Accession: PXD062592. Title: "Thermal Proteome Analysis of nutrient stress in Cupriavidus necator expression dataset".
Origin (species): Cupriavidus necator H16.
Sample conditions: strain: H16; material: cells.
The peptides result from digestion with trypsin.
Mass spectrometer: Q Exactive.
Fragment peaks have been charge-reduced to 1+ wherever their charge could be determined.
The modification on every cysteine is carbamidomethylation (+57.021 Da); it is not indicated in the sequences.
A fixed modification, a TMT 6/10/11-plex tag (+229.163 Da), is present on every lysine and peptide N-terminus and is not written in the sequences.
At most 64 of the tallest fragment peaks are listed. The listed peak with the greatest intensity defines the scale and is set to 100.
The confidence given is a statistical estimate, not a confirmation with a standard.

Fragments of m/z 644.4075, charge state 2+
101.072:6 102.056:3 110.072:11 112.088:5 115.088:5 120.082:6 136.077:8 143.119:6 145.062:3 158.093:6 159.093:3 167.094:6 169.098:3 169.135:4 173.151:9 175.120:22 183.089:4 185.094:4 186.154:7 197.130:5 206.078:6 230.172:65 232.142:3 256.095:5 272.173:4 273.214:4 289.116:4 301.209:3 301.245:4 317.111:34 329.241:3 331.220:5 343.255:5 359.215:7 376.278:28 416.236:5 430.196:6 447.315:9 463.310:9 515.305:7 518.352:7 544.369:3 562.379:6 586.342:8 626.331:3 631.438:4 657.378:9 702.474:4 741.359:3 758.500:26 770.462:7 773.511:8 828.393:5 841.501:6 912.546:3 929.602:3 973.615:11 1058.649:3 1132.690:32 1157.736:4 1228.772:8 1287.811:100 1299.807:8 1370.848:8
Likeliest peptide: EGVAALAAK
Est. probability: 99%
PTMs: only the fixed ones; Chemical formula: C52[13C]8H104N12[15N]2O16; Mass error: +3.2 ppm; Share of listed intensity explained: 46%; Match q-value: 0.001; Source protein: 1-deoxy-D-xylulose 5-phosphate reductoisomerase (dxr, Q0KA22); Species: Cupriavidus necator; Stretches of unproven order: none
Annotated peaks:
y1	376.278
y2	447.315
y3	518.352
y4	631.438
y5	702.474
y6	773.511
y8	929.602
b1	359.215
b2	416.236
b3	515.305
b4	586.342
b5	657.378
b6	770.462
b7	841.501
b8	912.546
a1	331.220
parent	1287.811
imm. E	102.056
tag ion	230.172